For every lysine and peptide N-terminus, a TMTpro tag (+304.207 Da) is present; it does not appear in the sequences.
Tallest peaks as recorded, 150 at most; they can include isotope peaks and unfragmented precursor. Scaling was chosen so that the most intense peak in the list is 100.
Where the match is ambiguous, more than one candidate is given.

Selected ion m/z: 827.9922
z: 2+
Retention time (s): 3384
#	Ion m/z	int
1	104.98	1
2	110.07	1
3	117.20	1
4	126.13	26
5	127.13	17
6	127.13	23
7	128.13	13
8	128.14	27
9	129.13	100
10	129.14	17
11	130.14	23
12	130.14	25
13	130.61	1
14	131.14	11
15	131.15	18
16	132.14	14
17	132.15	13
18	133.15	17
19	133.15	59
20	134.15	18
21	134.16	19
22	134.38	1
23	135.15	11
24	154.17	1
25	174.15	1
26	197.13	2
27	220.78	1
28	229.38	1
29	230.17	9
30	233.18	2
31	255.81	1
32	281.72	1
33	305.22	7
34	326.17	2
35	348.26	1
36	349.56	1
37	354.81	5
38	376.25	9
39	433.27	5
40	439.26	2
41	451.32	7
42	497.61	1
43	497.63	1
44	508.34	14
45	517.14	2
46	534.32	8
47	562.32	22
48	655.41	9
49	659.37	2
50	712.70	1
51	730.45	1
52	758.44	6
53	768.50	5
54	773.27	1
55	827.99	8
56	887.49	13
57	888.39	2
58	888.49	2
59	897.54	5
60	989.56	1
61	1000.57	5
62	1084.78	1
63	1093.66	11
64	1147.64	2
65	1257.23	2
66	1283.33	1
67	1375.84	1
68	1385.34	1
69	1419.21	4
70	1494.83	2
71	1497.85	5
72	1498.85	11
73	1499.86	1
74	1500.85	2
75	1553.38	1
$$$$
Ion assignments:
* 451.32 = y(1)
* 508.34 = y(2)
* 655.41 = y(3)
* 768.50 = y(4)
* 897.54 = y(5)
* 1093.66 = y(7)
* 376.25 = b(1)
* 433.27 = b(2)
* 562.32 = b(3)
* 659.37 = b(4)
* 758.44 = b(5)
* 887.49 = b(6)
* 1000.57 = b(7)
* 1147.64 = b(8)
* 348.26 = a(1)
* 534.32 = a(3)
* 730.45 = a(5)
* 827.99 = precursor^2
* 197.13 = int PV
* 326.17 = int EPV
* 439.26 = int PVEL
* 305.22 = intact tag
* 126.13 = reporter ion
* 127.13 = reporter ion
* 127.13 = reporter ion
* 128.13 = reporter ion
* 128.14 = reporter ion
* 129.13 = reporter ion
* 129.14 = reporter ion
* 130.14 = reporter ion
* 130.14 = reporter ion
* 131.14 = reporter ion
* 131.15 = reporter ion
* 132.14 = reporter ion
* 132.15 = reporter ion
* 133.15 = reporter ion
* 133.15 = reporter ion
* 134.15 = reporter ion
* 134.16 = reporter ion
* 135.15 = reporter ion
* 888.49 = b(6) isotope
Assignment: AGEPVELFGK (prob. 0.99)
Mods: only the fixed ones | Elemental formula: C64[13C]14H125N13[15N]4O21 | Monoisotopic mass: 1653.9587 Da | Precursor mass error: +6.7 ppm | Share of listed intensity explained: 89% | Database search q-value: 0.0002 | Order taken from the database: none

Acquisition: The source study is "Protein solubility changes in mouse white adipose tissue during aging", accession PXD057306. The sample comes from Mus musculus. The study examines how protein solubility (the insoluble proteome) changes in mouse white adipose tissue with aging. Soluble and insoluble tissue fractions were labeled with 18-plex TMT, pooled into one mix, and analyzed as a series of basic pH reverse phase fractions. Sample conditions: run type: fraction series; material: white adipose tissue; fraction: basic pH reverse phase fraction 34. Protein cleavage by trypsin. The fragmentation method was HCD, and the measurements were made on Q Exactive HF.